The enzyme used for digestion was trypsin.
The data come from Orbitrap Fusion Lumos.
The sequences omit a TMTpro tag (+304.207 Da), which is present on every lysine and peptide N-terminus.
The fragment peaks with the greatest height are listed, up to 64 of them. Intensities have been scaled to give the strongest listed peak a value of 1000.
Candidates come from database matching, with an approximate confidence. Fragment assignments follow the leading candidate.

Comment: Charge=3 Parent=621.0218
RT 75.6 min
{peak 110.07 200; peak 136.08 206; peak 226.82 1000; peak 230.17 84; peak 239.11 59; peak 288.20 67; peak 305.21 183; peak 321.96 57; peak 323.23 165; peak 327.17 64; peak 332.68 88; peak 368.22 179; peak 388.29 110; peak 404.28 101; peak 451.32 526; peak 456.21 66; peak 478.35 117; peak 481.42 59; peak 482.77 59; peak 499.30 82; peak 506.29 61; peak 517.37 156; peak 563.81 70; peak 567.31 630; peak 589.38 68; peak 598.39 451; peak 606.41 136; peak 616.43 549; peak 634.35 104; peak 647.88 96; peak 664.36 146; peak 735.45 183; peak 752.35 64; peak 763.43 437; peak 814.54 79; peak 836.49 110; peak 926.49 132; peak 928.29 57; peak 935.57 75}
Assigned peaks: {"451.32": "y1 +K", "598.39": "y2 +F", "735.45": "y3 +H", "368.22": "y3^2+", "836.49": "y4 +T", "935.57": "y5 +V", "647.88": "y8^2+ +PVY", "567.31": "b2 +FD", "664.36": "b3 +P", "763.43": "b4 +V", "926.49": "b5 +Y", "239.11": "int(TH)", "110.07": "Imm-H", "136.08": "Imm-Y", "305.21": "cleaved tag"}
Peptide: FDPVYVTHFK
Confidence: secure, 99%
PTMs: only the fixed ones; Calculated mass: 1860.0431 Da; Mass error: +0.3 ppm; Matched intensity: 51%; Cleavages seen: 8 of 9; Observed mass: 1860.044 Da; Order taken from the database: F1-D2